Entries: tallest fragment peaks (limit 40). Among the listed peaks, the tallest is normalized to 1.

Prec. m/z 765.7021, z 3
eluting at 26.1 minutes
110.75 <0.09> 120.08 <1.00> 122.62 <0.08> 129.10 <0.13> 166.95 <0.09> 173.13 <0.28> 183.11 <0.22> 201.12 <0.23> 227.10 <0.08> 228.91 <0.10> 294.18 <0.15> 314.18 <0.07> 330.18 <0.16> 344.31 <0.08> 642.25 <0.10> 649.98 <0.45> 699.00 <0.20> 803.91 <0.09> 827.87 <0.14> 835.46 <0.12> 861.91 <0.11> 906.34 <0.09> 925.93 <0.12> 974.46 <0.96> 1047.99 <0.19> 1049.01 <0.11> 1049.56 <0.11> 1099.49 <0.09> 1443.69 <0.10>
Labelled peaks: 120.08 imm. F, 974.46 y(17)++, 173.13 a(2), 201.12 b(2), 183.11 b(2)-H2O, 699.00 y(18)+++, 1047.99 y(18)++, 330.18 b(3)-H2O, 294.18 y(2), 129.10 y(1)-H2O, 925.93 y(16)++, 835.46 y(8), 1049.56 y(10), 642.25 int(PEDYH), 1099.49 b(9)-H2O, 803.91 y(14)++, 227.10 int(PE)
Matches: {"VTFPEDYHQEDVAGKDAVFK": "probable, 90%"}
Mods: none | Formula: C104H151N25O34 | Calculated monoisotopic mass: 2294.0855 Da | Precursor mass error: -0.5 ppm | Share of listed intensity explained: 74% | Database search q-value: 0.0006 | Protein match: Trigger factor (tig, A0A4P9CCH0) | Position in protein: 217-236 | Protein's organism: Eubacterium maltosivorans | Neutral mass: 2294.084 Da | Residues the ladder does not order: V1-T2, E5-D6, Y7-E10, D11-V12, A13-V18, F19-K20

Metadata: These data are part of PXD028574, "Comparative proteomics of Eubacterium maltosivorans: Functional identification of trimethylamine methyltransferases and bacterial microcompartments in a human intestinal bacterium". Sample from Eubacterium maltosivorans. Cell pellets were sonicated, reduced (DTT), denatured (urea), alkylated (acrylamide), cleaned up by PAC on speedbeads, trypsin-digested overnight; peptides analysed by nanoLC-MS/MS on an Orbitrap Exploris 480. Conditions of this sample: material: cells; medium: basal medium with 2.5 g/L peptone and 2.5 g/L yeast extract; treatment: carnitine; dose: 20 mM; time: late exponential phase. Proteins were subjected to digestion with trypsin. MS2 spectra: HCD, acquired on Orbitrap Exploris 480.